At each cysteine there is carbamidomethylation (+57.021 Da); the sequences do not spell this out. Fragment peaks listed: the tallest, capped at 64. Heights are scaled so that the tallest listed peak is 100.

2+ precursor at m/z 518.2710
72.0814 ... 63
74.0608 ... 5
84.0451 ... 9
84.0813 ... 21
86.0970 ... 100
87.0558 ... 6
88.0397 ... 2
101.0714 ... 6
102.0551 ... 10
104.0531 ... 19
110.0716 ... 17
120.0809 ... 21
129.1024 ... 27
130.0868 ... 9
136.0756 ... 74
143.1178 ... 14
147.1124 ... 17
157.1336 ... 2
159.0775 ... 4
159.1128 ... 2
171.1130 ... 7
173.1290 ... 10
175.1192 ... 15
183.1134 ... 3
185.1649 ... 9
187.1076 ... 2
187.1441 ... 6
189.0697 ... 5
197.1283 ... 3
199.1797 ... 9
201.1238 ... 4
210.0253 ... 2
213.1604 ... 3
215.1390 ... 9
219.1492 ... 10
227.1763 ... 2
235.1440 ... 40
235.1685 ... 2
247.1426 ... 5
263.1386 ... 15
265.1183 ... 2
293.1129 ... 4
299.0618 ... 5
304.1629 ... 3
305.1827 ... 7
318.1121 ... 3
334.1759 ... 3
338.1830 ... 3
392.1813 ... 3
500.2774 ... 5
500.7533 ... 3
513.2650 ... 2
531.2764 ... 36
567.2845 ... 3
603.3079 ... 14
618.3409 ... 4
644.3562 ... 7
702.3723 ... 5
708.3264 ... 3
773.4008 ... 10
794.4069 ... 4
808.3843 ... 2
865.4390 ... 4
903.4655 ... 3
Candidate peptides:
1. VYEIPEGTK (prob. 98%)
Modifications: none
Precursor mass error: -0.9 ppm
Bonds covered: 5 of 8
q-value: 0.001
Order not shown by the fragments: V1-Y2, P5-E6, G7-T8
Identified fragments: 147.1124 [y1], 305.1827 [y3], 531.2764 [y5], 644.3562 [y6], 773.4008 [y7], 263.1386 [b2], 392.1813 [b3], 129.1024 [y1-18], 130.0868 [y1-17], 513.2650 [y5-18], 235.1440 [a2], 159.0775 [GT internal], 265.1183 [YE-28 internal], 293.1129 [YE internal], 72.0814 [immonium V], 74.0608 [immonium T], 84.0451 [immonium E-18], 84.0813 [immonium K-17], 86.0970 [immonium L/I], 102.0551 [immonium E], 136.0756 [immonium Y]

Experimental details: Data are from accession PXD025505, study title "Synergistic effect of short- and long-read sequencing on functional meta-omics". The sample: organism: human gut metagenome; material: feces; clinical group: healthy; extract: protein fraction from sequential DNA/RNA/protein extraction, in-gel tryptic digest. enzyme=trypsin. What were the spectra measured on? Q Exactive HF.